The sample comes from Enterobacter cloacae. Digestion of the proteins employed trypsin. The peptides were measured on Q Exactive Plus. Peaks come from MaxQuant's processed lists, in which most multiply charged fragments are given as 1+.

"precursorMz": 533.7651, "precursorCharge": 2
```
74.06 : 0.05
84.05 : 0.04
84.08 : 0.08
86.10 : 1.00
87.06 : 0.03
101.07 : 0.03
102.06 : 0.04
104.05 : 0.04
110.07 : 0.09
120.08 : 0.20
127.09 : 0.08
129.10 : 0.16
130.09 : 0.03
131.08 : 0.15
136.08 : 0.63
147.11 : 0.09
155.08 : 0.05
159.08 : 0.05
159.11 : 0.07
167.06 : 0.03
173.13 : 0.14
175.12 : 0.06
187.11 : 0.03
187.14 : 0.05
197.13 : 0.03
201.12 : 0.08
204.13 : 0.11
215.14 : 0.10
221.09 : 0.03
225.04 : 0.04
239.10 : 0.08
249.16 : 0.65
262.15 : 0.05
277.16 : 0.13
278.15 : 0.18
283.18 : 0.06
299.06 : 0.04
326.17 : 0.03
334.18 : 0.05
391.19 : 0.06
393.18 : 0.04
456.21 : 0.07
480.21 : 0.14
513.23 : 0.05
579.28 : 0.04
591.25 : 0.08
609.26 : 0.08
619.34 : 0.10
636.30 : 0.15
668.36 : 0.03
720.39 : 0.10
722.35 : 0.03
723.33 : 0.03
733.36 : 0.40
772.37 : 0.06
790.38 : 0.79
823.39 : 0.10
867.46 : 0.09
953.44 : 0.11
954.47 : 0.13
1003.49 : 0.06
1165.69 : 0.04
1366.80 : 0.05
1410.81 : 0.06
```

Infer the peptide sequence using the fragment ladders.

Neutral precursor mass: 1065.516 Da, from m/z 533.7651 at charge 2+.

Stepping through the y ions from the C-terminus, beginning from water plus a proton (19.018):
y1 147.11: +128.09 = K
y2 278.15: +131.04 = M
y3 393.18: +115.03 = D
y4 480.21: +87.03 = S
y5 579.28: +99.07 = V
y6 636.30: +57.02 = G
y7 733.36: +97.06 = P
y8 790.38: +57.02 = G
y9 953.44: +163.06 = Y
From the final y ion to the whole peptide (MH+): 113.08 = L/I

b ladder, starting at 1.007 for a proton, read from the N-terminus:
b2 277.16: +276.15 = a gap that may be L/I + Y (this step gives no order)
b3 334.18: +57.02 = G

Calculated mass 1065.516 Da; matched peptide LYGPGVSDMK. The mass differences alone cannot distinguish L from I.

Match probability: 99%
Assignments: 147.11 = y1, 278.15 = y2, 393.18 = y3, 480.21 = y4, 579.28 = y5, 636.30 = y6, 733.36 = y7, 790.38 = y8, 953.44 = y9, 277.16 = b2, 334.18 = b3, 129.10 = y1-H2O, 130.09 = y1-NH3, 772.37 = y8-H2O, 249.16 = a2, 127.09 = int GP-CO, 155.08 = int GP, 159.11 = int VS-CO, 187.11 = int VS, 456.21 = int PGVSD, 84.08 = K-NH3 immonium, 86.10 = L/I immonium, 104.05 = M immonium, 136.08 = Y immonium